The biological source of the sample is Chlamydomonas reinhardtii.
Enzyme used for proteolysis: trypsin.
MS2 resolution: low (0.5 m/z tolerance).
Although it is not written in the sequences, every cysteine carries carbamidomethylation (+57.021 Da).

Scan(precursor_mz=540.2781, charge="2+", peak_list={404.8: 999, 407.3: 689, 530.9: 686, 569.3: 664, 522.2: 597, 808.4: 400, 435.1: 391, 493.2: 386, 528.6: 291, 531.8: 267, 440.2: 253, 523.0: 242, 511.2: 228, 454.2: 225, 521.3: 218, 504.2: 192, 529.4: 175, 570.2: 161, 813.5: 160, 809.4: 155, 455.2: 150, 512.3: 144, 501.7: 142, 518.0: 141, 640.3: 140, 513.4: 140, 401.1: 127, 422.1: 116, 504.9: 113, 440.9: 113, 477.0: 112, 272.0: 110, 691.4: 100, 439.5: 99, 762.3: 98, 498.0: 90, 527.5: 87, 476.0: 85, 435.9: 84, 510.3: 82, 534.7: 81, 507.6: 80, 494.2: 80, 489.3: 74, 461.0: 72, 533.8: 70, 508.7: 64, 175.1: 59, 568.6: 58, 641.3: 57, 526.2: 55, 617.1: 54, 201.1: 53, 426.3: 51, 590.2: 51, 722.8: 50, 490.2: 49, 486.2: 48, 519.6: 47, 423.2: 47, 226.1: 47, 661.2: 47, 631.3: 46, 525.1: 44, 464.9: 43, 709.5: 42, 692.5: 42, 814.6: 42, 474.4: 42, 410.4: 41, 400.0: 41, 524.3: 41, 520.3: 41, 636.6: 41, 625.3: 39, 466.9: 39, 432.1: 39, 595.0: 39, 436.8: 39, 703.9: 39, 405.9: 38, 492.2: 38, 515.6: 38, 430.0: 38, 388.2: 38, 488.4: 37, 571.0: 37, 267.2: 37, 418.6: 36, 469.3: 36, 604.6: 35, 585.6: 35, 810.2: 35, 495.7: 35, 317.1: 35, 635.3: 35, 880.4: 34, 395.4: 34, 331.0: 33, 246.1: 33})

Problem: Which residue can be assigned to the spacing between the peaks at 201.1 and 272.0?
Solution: The residue matching the gap of 70.9 is alanine (A), residue mass 71.0.

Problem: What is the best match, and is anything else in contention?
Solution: EAAPAAPAPER - 0.99

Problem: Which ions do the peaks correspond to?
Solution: 175.1 -> y1 | 401.1 -> y3 | 569.3 -> y5 | 640.3 -> y6 | 808.4 -> y8 | 404.8 -> y8 2+ | 476.0 -> y10 2+ | 201.1 -> b2 | 272.0 -> b3 | 440.2 -> b5 | 511.2 -> b6 | 454.2 -> y4-H2O | 422.1 -> b5-H2O | 493.2 -> b6-H2O | 590.2 -> b7-H2O | 530.9 -> parent-H2O 2+ | 494.2 -> b6-H2O 13C | 570.2 -> y5 13C | 641.3 -> y6 13C | 809.4 -> y8 13C

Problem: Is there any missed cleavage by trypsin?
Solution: There are none.